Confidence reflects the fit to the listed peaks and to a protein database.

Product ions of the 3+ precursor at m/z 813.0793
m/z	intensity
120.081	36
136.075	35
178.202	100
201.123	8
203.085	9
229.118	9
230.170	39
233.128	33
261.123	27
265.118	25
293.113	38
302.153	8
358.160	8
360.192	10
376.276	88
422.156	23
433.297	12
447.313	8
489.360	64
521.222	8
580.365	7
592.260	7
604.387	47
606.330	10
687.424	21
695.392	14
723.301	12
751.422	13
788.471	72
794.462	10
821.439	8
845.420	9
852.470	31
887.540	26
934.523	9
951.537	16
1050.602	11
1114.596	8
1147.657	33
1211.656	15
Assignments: 376.276 [y(1)]; 489.360 [y(2)]; 604.387 [y(3)]; 751.422 [y(4)]; 852.470 [y(5)]; 951.537 [y(6)]; 1114.596 [y(7)]; 1211.656 [y(8)]; 606.330 [y(8)²⁺]; 293.113 [b(2)]; 422.156 [b(3)]; 521.222 [b(4)]; 723.301 [b(6)]; 687.424 [y(4)-CH4SO]; 788.471 [y(5)-CH4SO]; 887.540 [y(6)-CH4SO]; 1050.602 [y(7)-CH4SO]; 1147.657 [y(8)-CH4SO]; 265.118 [a(2)]; 201.123 [VT internal]; 203.085 [MA internal]; 229.118 [EV internal]; 233.128 [PY-CO internal]; 261.123 [PY internal]; 302.153 [VMA internal]; 358.160 [EEV internal]; 360.192 [PYV internal]; 120.081 [Imm-F]; 136.075 [Imm-Y]; 230.170 [cleaved tag]
Best hit: YEEVMAVLGSFPYVTM[Oxidation]DIK[TMT6plex]
Reliability: firm
Mods: oxidation on M16 and a TMT 6/10/11-plex tag on K19; Share of listed intensity explained: 81%; Cleavages seen: 12 of 18; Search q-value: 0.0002; Order not fixed by the main ion series: Y1-E2, M5-A6, V7-F11

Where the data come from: This sample is of Mus musculus origin. Experimental condition: run type: fraction series; material: liver; genotype: Hlcs floxed; time: 24 h fasted; tmt mix: eGFP-injected control and iCre-injected Hlcs liver knockout; fraction: 7. Proteins were digested with trypsin. Fragmentation by HCD; spectra measured on Orbitrap Fusion Lumos.